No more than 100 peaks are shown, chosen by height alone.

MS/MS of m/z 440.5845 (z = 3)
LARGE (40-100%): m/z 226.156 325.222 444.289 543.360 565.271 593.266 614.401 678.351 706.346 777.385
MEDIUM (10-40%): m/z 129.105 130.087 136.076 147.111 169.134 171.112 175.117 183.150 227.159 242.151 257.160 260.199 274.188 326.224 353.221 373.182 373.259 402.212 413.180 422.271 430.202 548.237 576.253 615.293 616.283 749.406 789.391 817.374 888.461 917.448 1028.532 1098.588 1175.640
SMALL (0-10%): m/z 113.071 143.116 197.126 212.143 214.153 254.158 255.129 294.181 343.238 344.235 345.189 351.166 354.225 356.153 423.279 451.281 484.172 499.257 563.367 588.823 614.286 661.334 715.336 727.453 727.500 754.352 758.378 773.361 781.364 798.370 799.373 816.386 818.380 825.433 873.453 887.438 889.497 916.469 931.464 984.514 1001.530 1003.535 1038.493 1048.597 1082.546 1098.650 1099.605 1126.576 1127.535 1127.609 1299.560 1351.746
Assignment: RSEGYLAVAVVR - very strong
PTMs: none
Formula: C58H98N18O17
Theoretical neutral mass: 1318.7357 Da
Precursor mass error: -3.1 ppm
Explained intensity: 52%
Bonds covered: 9 of 11
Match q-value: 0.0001
Taxon: Oryctolagus cuniculus
Residues the ladder does not order: R1-E3
Fragment ions: 593.266 = b5 | 444.289 = y4 | 565.271 = a5 | 678.351 = a6 | 543.360 = y5 | 614.401 = y6 | 777.385 = b7 | 706.346 = b6 | 430.202 = b4 | 257.160 = y2-NH3 | 373.259 = y3 | 242.151 = AVA internal | 402.212 = a4 | 373.182 = b3 | 136.076 = Imm-Y | 1028.532 = b10-H2O | 274.188 = y2 | 413.180 = b4-NH3 | 576.253 = b5-NH3 | 175.117 = y1 | 356.153 = b3-NH3 | 345.189 = a3 | 1127.609 = b11-H2O

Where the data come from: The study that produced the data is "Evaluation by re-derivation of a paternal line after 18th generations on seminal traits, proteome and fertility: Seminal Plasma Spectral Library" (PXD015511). The sample derives from Oryctolagus cuniculus. Recorded for this sample: strain: paternal line R; material: seminal plasma; extract: 1D SDS-PAGE gel slices, in-gel trypsin digest. The proteins were cleaved with trypsin. The peptides were measured on TripleTOF 5600.